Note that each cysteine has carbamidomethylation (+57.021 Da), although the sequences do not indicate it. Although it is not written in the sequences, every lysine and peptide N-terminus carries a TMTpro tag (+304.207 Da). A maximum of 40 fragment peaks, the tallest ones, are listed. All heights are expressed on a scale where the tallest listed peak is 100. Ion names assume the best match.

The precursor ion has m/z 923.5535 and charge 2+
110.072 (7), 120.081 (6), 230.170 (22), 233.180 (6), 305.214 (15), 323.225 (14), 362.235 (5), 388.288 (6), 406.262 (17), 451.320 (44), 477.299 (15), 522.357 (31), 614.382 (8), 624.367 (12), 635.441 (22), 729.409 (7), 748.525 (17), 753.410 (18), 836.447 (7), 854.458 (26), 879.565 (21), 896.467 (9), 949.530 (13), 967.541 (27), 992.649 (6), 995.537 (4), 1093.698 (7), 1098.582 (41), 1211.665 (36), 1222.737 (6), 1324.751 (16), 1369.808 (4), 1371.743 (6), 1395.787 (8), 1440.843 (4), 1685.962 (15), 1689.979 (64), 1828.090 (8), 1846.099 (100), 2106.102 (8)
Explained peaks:
120.081  imm. F
305.214  cleaved tag
406.262  b1
451.320  y1
477.299  b2
522.357  y2
624.367  b3
635.441  y3
748.525  y4
753.410  b4
836.447  b5-18
854.458  b5
879.565  y5
949.530  b6-18
967.541  b6
992.649  y6
1093.698  y7
1098.582  b7
1211.665  b8
1222.737  y8
1324.751  b9
1369.808  y9
1395.787  b10
1440.843  y10
1846.099  p
Rank 1: TAFETIMLLAK
Estimated probability: 0.99
Modifications: only the fixed ones; Precursor mass error: -0.3 ppm; Share of listed intensity explained: 73%; Backbone bonds with an ion: 10 of 10; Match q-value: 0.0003; Precursor neutral mass: 1845.092 Da; Stretches of unproven order: none

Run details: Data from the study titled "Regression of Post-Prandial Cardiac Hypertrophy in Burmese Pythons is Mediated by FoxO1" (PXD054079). The sample analysed here came from Python bivittatus. The proteins were cleaved with trypsin. Tandem mass spectra were obtained on Q Exactive HF-X. Processing: isotope clusters collapsed and converted to charge 1; other peaks left as measured.